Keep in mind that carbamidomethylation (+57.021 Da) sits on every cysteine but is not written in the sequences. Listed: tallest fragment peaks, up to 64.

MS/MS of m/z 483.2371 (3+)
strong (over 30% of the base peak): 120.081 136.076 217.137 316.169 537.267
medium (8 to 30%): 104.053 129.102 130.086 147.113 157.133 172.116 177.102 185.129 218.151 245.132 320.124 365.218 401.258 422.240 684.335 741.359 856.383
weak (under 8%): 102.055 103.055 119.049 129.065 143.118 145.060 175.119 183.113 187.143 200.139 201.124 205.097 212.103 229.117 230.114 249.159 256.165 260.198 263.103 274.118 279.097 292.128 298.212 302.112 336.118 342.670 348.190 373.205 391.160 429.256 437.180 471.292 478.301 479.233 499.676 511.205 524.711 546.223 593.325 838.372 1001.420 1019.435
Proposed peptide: MLAIYDGFDGFAK
Chance of being right: 99%
Not ruled out: none found
Modified residues: none
Formula: C68H98N14O19S
Intensity explained: 84%
Source protein: ATP-dependent 6-phosphofructokinase, platelet type (PFKP, Q01813)
Residues: 443-455
Precursor neutral mass: 1446.689 Da
Order taken from the database: M1-L2
Peak annotations: 120.081 is F immonium; 136.076 is Y immonium; 316.169 is b3; 537.267 is y5; 217.137 is a2; 245.132 is b2; 422.240 is y4; 218.151 is y2; 157.133 is internal LA-CO; 147.113 is y1; 185.129 is internal LA; 856.383 is y8; 129.102 is y1-H2O; 741.359 is y7; 130.086 is y1-NH3; 320.124 is internal DGF; 684.335 is y6; 365.218 is y3; 104.053 is M immonium; 401.258 is a4; 177.102 is internal GF-CO; 429.256 is b4; 201.124 is y2-NH3; 279.097 is internal YD; 298.212 is internal LAI; 205.097 is internal GF; 263.103 is internal FD; 348.190 is y3-NH3; 200.139 is y2-H2O; 183.113 is y3^2+; 391.160 is internal DGFA; 838.372 is y8-H2O; 336.118 is internal YDG; 342.670 is y6^2+

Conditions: Source organism: Homo sapiens. Recorded for this sample: material: colorectal tissue, microdissected cells (FFPE); clinical group: cancer. Proteolysis: trypsin. These are HCD spectra.